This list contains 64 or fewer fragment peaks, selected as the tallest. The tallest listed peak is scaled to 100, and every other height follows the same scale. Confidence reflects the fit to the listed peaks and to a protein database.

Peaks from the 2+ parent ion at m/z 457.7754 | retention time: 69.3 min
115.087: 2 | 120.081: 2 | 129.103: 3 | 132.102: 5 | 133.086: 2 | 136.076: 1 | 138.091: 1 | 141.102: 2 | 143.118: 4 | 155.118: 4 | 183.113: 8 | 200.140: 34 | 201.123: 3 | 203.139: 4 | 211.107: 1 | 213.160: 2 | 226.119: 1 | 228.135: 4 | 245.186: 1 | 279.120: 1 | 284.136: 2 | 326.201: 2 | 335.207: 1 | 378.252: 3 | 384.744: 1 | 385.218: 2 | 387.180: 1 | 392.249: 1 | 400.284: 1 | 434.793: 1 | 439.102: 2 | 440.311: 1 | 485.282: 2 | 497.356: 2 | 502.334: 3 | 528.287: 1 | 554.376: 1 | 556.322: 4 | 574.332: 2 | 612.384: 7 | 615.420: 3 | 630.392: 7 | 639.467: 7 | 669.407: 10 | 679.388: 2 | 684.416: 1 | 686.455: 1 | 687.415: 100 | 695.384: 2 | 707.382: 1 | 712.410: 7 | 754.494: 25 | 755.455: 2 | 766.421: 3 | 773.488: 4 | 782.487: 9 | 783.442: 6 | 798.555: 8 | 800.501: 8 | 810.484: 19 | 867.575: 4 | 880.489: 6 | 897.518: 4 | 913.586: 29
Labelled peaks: y1 132.102, y2 203.139, y6 630.392, y7 687.415, y8 800.501, b2 228.135, b5 528.287, b7 712.410, b8 783.442, y6-H2O 612.384, y7-H2O 669.407, y7-H2O^2 335.207, y8-H2O 782.487, b2-NH3 211.107, b7-NH3 695.384, b8-NH3 766.421, a2 200.140, a7 684.416, a8 755.455
Putative peptide: NLGSRIAAL (99%)
Modified residues: none
Chemical formula: C39H71N13O12
Monoisotopic mass: 913.5345 Da
Intensity explained: 54%
Bonds covered: 6 of 8
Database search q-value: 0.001
Protein: Dipeptidyl peptidase 8 (DPP8, Q6V1X1)
Protein positions: 887-895
Precursor neutral mass: 913.536 Da
Residues whose order the peaks leave open: S4-R5, I6-A7

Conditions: organism=Homo sapiens. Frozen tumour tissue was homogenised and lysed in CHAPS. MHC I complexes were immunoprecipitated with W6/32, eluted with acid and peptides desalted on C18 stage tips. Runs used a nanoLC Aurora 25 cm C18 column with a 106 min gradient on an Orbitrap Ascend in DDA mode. Conditions of this sample: material: primary tumor tissue (colon); clinical group: colorectal signet ring cell carcinoma; extract: HLA class I peptides (W6/32 immunoprecipitation). No protease step here; the peptides were measured undigested. Instrument used: Orbitrap Ascend.